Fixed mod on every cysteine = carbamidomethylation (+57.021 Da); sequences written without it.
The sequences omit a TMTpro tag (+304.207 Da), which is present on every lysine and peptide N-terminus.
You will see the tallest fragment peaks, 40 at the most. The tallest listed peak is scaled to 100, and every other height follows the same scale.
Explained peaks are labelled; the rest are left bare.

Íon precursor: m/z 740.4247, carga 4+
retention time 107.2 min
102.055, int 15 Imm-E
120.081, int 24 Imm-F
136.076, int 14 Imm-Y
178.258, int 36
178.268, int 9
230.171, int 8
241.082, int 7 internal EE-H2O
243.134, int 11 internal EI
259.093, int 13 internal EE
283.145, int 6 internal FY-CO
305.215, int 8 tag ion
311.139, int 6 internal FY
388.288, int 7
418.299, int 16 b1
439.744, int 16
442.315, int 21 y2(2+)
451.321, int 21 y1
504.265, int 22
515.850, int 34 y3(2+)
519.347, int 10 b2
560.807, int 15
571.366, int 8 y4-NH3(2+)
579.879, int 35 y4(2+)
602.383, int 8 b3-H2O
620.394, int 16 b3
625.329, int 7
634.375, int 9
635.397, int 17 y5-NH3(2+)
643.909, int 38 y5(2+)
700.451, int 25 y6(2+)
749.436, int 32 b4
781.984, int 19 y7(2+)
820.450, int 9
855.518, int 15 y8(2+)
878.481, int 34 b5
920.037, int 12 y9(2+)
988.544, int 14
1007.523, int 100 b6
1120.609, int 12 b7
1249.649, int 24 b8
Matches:
1) ITTEEEIEFYIQQFKK: 0.99
Modified residues: only the fixed ones; Calculated mass: 2957.6572 Da; Precursor mass error: +4.2 ppm; Protein's organism: Mus musculus; Measured neutral mass: 2957.670 Da

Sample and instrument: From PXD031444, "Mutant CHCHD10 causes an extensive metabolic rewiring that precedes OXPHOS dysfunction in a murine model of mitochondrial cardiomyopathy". Sampled organism(s): Mus musculus. Recorded for this sample: material: heart. The sample was digested using trypsin. Instrument: Orbitrap Fusion Lumos, HCD.